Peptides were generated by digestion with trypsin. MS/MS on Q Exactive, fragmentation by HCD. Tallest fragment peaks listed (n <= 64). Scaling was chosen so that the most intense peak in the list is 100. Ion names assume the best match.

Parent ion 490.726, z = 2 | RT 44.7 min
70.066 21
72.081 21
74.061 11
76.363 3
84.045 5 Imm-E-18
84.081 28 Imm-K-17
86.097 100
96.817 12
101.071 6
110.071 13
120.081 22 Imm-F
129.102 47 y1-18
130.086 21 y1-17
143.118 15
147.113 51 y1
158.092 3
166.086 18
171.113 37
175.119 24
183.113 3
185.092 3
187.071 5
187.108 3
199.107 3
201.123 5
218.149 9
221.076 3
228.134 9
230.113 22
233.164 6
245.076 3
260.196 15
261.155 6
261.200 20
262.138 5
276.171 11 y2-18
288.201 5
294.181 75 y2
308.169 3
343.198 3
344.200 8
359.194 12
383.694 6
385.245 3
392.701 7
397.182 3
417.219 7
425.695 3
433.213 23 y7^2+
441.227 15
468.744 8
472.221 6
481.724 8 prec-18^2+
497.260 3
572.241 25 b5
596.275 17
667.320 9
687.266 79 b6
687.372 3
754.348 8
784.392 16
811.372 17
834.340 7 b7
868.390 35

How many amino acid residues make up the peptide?
Residues: 8.

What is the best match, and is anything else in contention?
1. DNRGEDFK	highly likely, 95%

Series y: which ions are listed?
y1, y2 and y7.

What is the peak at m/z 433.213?
m/z 433.213 corresponds to y7^2+, i.e. the last 7 residues (NRGEDFK), charge 2+.

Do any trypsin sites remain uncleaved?
Missed after R3; count 1.